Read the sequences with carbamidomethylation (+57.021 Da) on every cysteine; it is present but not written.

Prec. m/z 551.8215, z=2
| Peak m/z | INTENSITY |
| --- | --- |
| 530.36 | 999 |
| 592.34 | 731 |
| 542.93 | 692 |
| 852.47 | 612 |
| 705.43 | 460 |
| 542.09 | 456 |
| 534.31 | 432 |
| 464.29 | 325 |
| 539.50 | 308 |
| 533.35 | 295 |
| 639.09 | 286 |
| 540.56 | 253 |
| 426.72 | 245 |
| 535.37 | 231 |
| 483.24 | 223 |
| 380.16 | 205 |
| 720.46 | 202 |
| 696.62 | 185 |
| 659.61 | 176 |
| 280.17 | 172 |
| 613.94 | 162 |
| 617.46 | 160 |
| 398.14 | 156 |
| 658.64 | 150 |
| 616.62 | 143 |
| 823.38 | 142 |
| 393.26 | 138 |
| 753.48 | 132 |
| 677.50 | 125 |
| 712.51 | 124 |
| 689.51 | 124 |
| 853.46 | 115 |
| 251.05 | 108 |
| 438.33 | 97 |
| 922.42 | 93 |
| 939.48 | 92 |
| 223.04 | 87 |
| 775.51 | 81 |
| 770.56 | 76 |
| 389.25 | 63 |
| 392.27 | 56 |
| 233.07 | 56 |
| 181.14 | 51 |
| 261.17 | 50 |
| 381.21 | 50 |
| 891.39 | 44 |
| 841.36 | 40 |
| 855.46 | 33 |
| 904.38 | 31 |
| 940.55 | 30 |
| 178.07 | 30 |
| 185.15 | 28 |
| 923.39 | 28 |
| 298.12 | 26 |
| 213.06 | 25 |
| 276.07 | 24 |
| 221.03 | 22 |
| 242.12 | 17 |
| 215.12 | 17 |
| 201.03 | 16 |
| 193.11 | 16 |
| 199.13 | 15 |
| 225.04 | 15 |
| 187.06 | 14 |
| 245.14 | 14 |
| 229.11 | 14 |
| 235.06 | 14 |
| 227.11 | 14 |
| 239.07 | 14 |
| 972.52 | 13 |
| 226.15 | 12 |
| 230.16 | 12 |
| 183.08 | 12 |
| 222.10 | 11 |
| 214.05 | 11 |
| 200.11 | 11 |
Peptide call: YSFIQALVR(+6.02), very high
Modified residues: a heavy SILAC label on R9; Formula: C46[13C]6H81N13O13; Theoretical neutral mass: 1101.6278 Da; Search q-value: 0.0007; From protein: Nuclear pore complex protein Nup205 (NUP205, Q92621); Residues: 1993-2001; Organism: Homo sapiens; Stretches of unproven order: none
Labelled peaks: 181.14 y1, 223.04 a2, 233.07 b2-H2O, 251.05 b2, 280.17 y2, 380.16 b3-H2O, 381.21 b3-H2O isotope, 393.26 y3, 398.14 b3, 426.72 y7++, 464.29 y4, 483.24 a4, 542.93 parent-H2O++, 592.34 y5, 705.43 y6, 823.38 b7, 852.47 y7, 853.46 y7 isotope, 904.38 b8-H2O, 922.42 b8, 923.39 b8 isotope, 939.48 y8, 940.55 y8 isotope

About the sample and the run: Sampled organism(s): Homo sapiens. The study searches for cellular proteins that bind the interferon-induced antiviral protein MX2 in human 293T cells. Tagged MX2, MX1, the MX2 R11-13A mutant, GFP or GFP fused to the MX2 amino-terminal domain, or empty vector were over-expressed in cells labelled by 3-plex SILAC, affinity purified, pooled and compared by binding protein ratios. SILAC-labelled 293T cells transfected with tagged constructs; streptavidin affinity purification; pooled samples on SDS-PAGE, in-gel trypsin digestion; nanoLC C18 reversed phase, Orbitrap Velos Pro, data-dependent Top20 CID. Sample conditions: strain: 293T; material: cell lysate; extract: streptavidin affinity purification. The protease used was trypsin. Instrument = LTQ Orbitrap Velos. Expect fragment mass errors of up to 0.5 m/z.